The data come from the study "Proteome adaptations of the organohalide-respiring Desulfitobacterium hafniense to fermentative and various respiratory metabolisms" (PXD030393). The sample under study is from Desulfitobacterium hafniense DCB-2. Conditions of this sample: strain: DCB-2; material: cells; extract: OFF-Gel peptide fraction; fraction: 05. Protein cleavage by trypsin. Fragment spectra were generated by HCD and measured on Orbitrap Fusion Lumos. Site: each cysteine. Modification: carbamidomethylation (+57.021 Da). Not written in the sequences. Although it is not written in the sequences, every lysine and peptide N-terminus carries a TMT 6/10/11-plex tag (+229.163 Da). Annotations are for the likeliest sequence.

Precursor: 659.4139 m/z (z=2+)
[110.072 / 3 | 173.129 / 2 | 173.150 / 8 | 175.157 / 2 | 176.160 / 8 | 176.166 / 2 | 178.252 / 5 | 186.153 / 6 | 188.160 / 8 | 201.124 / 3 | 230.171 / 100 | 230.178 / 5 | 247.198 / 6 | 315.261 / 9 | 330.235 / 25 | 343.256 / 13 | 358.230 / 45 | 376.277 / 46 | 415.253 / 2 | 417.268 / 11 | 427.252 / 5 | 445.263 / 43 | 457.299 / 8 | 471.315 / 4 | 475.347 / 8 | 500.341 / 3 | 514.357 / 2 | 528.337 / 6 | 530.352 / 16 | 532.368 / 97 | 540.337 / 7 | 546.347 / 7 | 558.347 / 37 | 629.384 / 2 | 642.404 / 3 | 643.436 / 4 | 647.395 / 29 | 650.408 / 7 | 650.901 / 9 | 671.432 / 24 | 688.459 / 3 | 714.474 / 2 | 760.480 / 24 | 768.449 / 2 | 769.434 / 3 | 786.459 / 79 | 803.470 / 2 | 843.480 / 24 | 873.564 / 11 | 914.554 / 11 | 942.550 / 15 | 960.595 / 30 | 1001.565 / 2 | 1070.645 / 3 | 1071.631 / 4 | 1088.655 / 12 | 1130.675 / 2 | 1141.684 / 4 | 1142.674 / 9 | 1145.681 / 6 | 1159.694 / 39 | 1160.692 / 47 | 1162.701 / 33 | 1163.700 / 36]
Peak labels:
* 376.277 = y1+ +K
* 475.347 = y2+ +V
* 532.368 = y3+ +G
* 647.395 = y4+ +D
* 760.480 = y5+ +L
* 873.564 = y6+ +L
* 960.595 = y7+ +S
* 358.230 = b1+ +Q
* 445.263 = b2+ +S
* 558.347 = b3+ +L
* 671.432 = b4+ +L
* 786.459 = b5+ +D
* 843.480 = b6+ +G
* 942.550 = b7+ +V
* 514.357 = y3-H2O+
* 629.384 = y4-H2O+
* 427.252 = b2-H2O+
* 540.337 = b3-H2O+
* 768.449 = b5-H2O+
* 769.434 = b5-NH3+
* 330.235 = a1+
* 417.268 = a2+
* 530.352 = a3+
* 643.436 = a4+
* 914.554 = a7+
* 650.408 = precursor-H2O++
* 650.901 = precursor-NH3++
* 173.129 = internal SL-CO
* 201.124 = internal SL
* 230.171 = whole tag
Suggested sequence: QSLLDGVK
How sure: very strong, 99%
PTMs: only the fixed ones | Monoisotopic mass: 1316.8069 Da | Mass error: +4.8 ppm | Explained intensity: 70% | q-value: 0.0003 | Source protein: uroporphyrinogen-III C-methyltransferase (Dhaf_3353, B8G2M1) | Protein positions: 456-463 | Organism: Desulfitobacterium hafniense | Order not shown by the fragments: none